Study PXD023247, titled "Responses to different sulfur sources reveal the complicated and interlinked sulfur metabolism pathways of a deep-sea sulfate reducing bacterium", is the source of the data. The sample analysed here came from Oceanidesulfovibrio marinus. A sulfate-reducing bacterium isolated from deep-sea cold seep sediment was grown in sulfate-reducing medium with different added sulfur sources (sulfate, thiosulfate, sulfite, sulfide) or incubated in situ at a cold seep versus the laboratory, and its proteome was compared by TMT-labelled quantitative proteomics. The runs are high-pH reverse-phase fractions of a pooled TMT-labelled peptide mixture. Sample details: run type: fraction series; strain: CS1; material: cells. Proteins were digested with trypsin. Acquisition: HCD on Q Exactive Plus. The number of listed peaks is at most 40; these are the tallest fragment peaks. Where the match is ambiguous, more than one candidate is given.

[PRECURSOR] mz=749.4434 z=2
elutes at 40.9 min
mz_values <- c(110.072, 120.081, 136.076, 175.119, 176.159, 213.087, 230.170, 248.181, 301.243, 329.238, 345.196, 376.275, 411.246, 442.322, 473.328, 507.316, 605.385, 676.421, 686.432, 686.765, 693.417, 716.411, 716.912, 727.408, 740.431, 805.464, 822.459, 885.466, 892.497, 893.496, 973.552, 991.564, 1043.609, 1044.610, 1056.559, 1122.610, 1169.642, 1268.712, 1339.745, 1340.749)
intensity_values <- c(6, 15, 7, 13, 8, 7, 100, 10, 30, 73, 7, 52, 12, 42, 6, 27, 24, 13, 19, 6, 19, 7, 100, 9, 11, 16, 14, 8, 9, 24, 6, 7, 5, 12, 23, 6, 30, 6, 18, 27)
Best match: (tmt)-VLYAESVMK(tmt) 0.99
Elemental formula: C63[13C]8H118N12[15N]2O18S
Calculated monoisotopic mass: 1496.8678 Da
Explained intensity: 64%
Cleavages seen: 8 of 8
From protein: Glycine betaine/L-proline ABC transporter ATP-binding protein (DQK91_00750, A0A6P1ZPP9)
Measured neutral mass: 1496.872 Da
Order not fixed by the main ion series: none
Ions assigned: [(230.170, "whole tag"), (329.238, "b1"), (376.275, "y1"), (442.322, "b2"), (1169.642, "y8"), (301.243, "a1"), (507.316, "y2"), (893.496, "y6"), (605.385, "b3"), (1056.559, "y7"), (693.417, "y4"), (805.464, "b5"), (822.459, "y5"), (676.421, "b4"), (740.431, "prec-H2O++"), (892.497, "b6"), (136.076, "imm. Y"), (991.564, "b7"), (973.552, "b7-H2O"), (1122.610, "b8")]